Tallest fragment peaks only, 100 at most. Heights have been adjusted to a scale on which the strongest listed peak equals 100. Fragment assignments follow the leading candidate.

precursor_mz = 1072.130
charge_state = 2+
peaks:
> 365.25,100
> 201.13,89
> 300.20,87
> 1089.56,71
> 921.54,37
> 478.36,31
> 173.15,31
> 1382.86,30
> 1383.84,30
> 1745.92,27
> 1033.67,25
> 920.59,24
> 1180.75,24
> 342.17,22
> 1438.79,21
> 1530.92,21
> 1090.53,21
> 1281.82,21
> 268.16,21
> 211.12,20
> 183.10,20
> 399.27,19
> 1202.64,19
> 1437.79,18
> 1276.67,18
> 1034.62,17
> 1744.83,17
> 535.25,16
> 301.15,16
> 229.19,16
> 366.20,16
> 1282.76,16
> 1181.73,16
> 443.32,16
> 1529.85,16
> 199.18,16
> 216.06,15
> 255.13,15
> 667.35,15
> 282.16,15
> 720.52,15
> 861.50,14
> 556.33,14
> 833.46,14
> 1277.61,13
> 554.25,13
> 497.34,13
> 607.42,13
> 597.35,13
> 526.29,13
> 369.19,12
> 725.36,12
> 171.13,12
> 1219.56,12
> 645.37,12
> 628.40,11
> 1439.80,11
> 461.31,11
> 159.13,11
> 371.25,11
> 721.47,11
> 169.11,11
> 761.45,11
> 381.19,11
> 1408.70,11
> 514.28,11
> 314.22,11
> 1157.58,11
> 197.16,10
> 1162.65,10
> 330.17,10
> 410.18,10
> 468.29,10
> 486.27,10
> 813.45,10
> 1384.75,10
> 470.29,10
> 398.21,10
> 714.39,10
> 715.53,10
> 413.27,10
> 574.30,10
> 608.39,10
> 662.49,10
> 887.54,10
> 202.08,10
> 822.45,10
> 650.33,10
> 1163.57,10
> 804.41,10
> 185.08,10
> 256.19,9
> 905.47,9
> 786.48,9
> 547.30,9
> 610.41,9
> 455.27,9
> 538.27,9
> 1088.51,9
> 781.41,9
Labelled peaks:
mz,ion
268.16,y_2
365.25,y_3
478.36,y_4
607.42,y_5
720.52,y_6
833.46,y_7
920.59,y_8
1033.67,y_9
1180.75,y_10
1281.82,y_11
1382.86,y_12
1529.85,y_13
201.13,b_2
300.20,b_3
399.27,b_4
486.27,b_5
761.45,b_7
461.31,y_4-NH3
183.10,b_2-H2O
282.16,b_3-H2O
381.19,b_4-H2O
468.29,b_5-H2O
597.35,b_6-NH3
173.15,a_2
371.25,a_4
366.20,y_3 13C
1034.62,y_9 13C
1181.73,y_10 13C
1282.76,y_11 13C
1383.84,y_12 13C
Sequence: SLVVSQFTTFLSLIEIPLK[Label:13C(6)15N(2)]
Est. probability: 0.99
Mods: a heavy SILAC label on K19
Elemental formula: C96[13C]6H167N19[15N]2O28
Intensity explained: 44%
Bond coverage: 16 of 18
Protein's organism: Homo sapiens
Residues whose order the peaks leave open: S1-L2, L18-K19

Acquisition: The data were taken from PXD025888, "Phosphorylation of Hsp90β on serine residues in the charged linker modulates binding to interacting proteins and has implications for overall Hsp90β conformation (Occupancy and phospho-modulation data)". Source organism: Homo sapiens. Instrument of acquisition: Orbitrap Fusion. Fragment tolerance: 0.5 m/z.